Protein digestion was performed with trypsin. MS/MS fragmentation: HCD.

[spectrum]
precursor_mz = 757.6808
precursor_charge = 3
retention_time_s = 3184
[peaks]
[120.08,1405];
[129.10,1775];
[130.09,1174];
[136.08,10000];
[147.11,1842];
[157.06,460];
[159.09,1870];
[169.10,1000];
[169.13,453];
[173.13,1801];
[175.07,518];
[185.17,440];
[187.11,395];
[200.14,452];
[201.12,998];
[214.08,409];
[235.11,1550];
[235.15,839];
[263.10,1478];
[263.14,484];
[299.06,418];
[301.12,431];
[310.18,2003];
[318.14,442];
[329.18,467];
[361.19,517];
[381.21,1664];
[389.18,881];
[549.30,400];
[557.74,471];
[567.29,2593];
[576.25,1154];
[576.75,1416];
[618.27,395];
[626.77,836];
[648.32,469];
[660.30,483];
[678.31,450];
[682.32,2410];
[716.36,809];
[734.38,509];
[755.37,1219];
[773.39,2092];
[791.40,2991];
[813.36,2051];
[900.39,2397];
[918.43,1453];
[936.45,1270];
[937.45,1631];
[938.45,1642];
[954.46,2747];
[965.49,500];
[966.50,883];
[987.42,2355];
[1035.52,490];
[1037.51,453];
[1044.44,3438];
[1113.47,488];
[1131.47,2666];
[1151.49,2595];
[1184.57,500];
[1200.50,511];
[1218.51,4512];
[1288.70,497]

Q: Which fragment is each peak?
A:
y1-H2O: 129.10
y1-NH3: 130.09
Y immonium: 136.08
y1: 147.11
int. SS-H2O: 157.06
W immonium: 159.09
int. PA: 169.10
int. SS: 175.07
int. VS: 187.11
int. AY: 235.11
int. YV-CO: 235.15
int. YV: 263.14
y2: 310.18
b3: 318.14
a4: 361.19
y3: 381.21
b4: 389.18
y10-NH3 2+: 557.74
y4: 567.29
b7-H2O: 660.30
b7: 678.31
y5: 682.32
b8-H2O: 773.39
b8: 791.40
y6: 813.36
y7: 900.39
b9-H2O: 936.45
b9: 954.46
y8: 987.42
b10-H2O: 1035.52
y9: 1044.44
y10-H2O: 1113.47
y10: 1131.47
y11-H2O: 1200.50
y11: 1218.51

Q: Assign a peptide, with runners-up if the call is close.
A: {"YGPASTTLYVSSGSSMDWAYK": "99%"}

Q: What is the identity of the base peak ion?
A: The ion at m/z 136.08 is Y immonium, corresponding to the immonium ion of tyrosine.

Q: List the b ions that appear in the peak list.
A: b3, b4, b7, b8 and b9.

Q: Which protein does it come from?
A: Carboxypeptidase A6 (CPA6, Q8N4T0), residues 368 to 388.